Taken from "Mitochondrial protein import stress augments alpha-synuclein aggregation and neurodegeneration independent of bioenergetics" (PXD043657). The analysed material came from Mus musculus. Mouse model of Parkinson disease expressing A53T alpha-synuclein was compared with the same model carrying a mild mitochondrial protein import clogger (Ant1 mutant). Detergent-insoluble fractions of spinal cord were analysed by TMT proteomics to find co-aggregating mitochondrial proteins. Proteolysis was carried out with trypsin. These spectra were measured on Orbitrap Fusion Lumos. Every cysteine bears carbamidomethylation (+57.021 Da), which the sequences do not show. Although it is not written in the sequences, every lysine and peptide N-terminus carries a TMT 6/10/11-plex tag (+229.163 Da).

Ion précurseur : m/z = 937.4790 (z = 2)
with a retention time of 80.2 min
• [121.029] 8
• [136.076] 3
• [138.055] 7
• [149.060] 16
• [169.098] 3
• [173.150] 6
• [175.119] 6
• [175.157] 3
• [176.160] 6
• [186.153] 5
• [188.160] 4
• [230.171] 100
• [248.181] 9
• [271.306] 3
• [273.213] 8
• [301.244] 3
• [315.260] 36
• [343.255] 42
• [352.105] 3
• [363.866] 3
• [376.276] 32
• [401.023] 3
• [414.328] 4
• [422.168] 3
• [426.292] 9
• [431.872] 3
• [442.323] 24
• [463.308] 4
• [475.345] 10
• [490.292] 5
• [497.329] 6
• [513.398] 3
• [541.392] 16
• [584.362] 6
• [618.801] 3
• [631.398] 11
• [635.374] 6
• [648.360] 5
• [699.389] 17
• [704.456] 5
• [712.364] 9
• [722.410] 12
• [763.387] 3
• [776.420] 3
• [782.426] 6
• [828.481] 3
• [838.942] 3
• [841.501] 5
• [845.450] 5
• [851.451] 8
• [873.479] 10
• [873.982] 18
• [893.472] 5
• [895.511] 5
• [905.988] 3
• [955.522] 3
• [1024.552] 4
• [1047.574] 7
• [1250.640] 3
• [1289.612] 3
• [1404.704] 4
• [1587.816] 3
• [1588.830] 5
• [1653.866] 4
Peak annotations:
376.276,y1+
475.345,y2+
635.374,y3+
722.410,y4+
851.451,y5+
343.255,b1+
490.292,b2+
648.360,b4+
763.387,b5+
1047.574,y7-CH4SO+
426.292,b2-CH4SO+
497.329,b3-CH4SO+
584.362,b4-CH4SO+
699.389,b5-CH4SO+
315.260,a1+
230.171,tag ion
Suggested sequence: LM[+15.9949]ASDM[+15.9949]IESCVK
Certainty: 99%
Could also be: none in contention
PTMs: oxidation on M2 and oxidation on M6
Chemical formula: C72[13C]8H138N16[15N]2O26S3
Calculated monoisotopic mass: 1872.9401 Da
Precursor error: +1.8 ppm
Share of listed intensity explained: 52%
Cleavages seen: 9 of 11
Protein: Calcium-dependent secretion activator 1 (Cadps, Q80TJ1)
Taxon: Mus musculus
Neutral mass: 1872.943 Da
Residues the ladder does not order: A3-S4, M6-I7